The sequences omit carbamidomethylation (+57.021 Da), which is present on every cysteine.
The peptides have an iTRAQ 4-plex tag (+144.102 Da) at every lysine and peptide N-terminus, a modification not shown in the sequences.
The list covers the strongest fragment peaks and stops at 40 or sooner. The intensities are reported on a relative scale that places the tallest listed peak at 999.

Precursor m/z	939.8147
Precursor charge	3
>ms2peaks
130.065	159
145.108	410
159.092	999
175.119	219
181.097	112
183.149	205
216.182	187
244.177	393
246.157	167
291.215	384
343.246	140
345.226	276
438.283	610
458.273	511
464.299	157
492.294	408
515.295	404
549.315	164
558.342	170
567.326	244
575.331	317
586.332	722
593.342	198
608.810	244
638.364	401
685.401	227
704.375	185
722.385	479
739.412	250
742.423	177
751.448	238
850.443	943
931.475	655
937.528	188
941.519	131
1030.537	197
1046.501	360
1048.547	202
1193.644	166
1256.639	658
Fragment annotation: cleaved tag = 145.108, imm. W = 159.092, y1 = 175.119, b1 = 246.157, b2 = 345.226, a3 = 464.299, b3 = 492.294, b4-H2O = 575.331, b4 = 593.342, b5-H2O = 704.375, b5 = 722.385, b6 = 850.443, y8 = 931.475, b8-H2O = 1030.537, y9 = 1046.501, b8 = 1048.547, y11 = 1256.639
ID: TVFTEQPTWVIDPIDGTTNFVHR
Posterior probability: 0.99
Calculated mass: 2816.4255 Da; Bond coverage: 11 of 22; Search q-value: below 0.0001; Protein match: Inositol-1-monophosphatase (Impa1, Q924B0); Residues: 79-101; Precursor neutral mass: 2816.422 Da; Order not fixed by the main ion series: P7-T8, W9-D12, P13-I14, G16-H22

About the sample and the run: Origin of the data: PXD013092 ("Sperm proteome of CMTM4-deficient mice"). This one is from Mus musculus. The sample: material: sperm; itraq mix: Cmtm4 knockout and wild type. The sample was digested using trypsin. MS/MS acquired on Q Exactive.